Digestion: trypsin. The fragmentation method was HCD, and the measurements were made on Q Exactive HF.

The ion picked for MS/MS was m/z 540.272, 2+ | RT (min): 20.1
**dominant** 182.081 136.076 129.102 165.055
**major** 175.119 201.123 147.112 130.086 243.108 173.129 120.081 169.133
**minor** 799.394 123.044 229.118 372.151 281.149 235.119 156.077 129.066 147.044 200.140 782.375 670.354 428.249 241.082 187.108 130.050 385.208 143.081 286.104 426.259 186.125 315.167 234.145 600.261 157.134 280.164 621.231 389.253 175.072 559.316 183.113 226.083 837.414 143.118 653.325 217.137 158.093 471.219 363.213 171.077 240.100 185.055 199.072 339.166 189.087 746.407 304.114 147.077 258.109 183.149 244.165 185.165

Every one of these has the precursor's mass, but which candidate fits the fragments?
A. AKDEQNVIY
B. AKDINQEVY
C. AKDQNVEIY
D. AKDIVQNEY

AKDINQEVY, listed as B. Ion types: b and y; matched: 3 for A, 7 for B, 3 for C and 5 for D.

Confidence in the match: 0.99
Annotated peaks: y(1) (182.081), y(2) (281.149), b(2) (200.140), b(3) (315.167), b(4) (428.249), b(6) (670.354), b(7) (799.394), b(2)-NH3 (183.113), b(6)-NH3 (653.325), b(7)-NH3 (782.375), internal NQE (372.151), internal DINQ (471.219), imm Y (136.076)